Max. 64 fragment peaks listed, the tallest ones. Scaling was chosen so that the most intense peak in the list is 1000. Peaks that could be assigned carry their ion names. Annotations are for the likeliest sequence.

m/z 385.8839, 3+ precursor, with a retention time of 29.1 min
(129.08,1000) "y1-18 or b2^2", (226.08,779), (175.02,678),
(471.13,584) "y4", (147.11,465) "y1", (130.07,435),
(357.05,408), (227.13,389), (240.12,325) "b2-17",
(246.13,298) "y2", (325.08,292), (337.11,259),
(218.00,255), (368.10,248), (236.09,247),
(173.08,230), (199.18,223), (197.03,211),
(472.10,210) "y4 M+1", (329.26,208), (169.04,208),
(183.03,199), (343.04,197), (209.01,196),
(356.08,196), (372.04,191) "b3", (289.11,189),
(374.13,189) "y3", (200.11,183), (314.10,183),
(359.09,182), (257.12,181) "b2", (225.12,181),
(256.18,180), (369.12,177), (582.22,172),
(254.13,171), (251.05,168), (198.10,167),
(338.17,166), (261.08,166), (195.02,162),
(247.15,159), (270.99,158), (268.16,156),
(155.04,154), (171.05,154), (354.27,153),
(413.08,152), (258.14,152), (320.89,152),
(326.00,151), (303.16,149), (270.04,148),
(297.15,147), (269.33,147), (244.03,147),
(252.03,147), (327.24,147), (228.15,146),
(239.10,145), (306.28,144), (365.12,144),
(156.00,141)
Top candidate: KKDSPEPQVK
Conf.: secure, 99%
Alternative assignments: none
Mods: none | Molecular formula: C50H86N14O17 | Theoretical neutral mass: 1154.6295 Da | Error: +0.3 ppm | Share of listed intensity explained: 23% | Bond coverage: 6 of 9 | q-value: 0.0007 | Taxon: Homo sapiens | Precursor neutral mass: 1154.630 Da | Order not shown by the fragments: S4-E6

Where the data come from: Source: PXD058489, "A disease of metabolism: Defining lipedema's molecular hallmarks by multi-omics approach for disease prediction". Sample origin: Homo sapiens. Proteins were cut into peptides with trypsin. Instrument used: Orbitrap Fusion Lumos. The fragment scans are low resolution (about ±0.5 m/z).